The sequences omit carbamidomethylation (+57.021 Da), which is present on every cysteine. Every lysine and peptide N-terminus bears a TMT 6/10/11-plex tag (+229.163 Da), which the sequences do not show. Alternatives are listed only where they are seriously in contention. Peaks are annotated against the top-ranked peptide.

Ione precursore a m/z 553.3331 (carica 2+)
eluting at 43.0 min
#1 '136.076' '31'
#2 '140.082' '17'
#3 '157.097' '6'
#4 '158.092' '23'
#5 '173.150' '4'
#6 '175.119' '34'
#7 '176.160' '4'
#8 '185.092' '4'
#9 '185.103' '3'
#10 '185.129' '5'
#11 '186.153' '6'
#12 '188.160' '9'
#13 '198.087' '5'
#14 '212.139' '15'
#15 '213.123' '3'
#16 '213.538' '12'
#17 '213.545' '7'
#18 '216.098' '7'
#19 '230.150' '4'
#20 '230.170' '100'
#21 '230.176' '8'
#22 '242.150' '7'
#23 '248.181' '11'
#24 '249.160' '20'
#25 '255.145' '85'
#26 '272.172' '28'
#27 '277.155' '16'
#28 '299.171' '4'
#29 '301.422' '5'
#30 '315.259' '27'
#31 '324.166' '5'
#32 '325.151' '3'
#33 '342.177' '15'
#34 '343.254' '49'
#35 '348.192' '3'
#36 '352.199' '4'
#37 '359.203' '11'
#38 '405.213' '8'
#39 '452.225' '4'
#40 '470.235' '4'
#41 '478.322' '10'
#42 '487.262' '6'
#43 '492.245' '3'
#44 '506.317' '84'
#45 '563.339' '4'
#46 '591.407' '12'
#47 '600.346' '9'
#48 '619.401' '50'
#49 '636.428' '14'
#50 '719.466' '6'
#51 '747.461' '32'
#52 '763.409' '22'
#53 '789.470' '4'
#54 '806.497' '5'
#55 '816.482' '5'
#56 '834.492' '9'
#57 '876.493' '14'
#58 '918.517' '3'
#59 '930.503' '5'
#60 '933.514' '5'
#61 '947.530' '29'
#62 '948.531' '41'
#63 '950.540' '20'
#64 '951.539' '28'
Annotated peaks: [(175.12, "y1 +R"), (272.17, "y2 +P"), (359.20, "y3 +S"), (487.26, "y4 +Q"), (600.35, "y5 +L"), (763.41, "y6 +Y"), (343.25, "b1 +L"), (506.32, "b2 +Y"), (619.40, "b3 +L"), (747.46, "b4 +Q"), (834.49, "b5 +S"), (158.09, "y1-NH3"), (255.15, "y2-NH3"), (342.18, "y3-NH3"), (470.24, "y4-NH3"), (816.48, "b5-H2O"), (315.26, "a1"), (478.32, "a2"), (591.41, "a3"), (719.47, "a4"), (806.50, "a5"), (157.10, "internal-SP-CO"), (185.09, "internal-SP"), (198.09, "internal-QS-H2O"), (216.10, "internal-QS"), (242.15, "internal-LQ"), (249.16, "internal-YL-CO"), (277.16, "internal-YL"), (405.21, "internal-YLQ"), (492.25, "internal-YLQS"), (136.08, "imm(Y)"), (230.17, "tag ion")]
Peptide call: LYLQSPR
Probability correct: 0.99
Elemental formula: C48[13C]4H85N12[15N]O13 | Monoisotopic mass: 1104.6494 Da | Error: +2.0 ppm | Intensity explained: 71% | Backbone bonds with an ion: 6 of 6 | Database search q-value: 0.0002 | Order taken from the database: none

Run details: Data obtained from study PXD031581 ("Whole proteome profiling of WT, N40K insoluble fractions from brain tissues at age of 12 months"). Material from Mus musculus was analysed. Cleaved with trypsin. The instrument was Q Exactive HF, and the fragmentation method was HCD.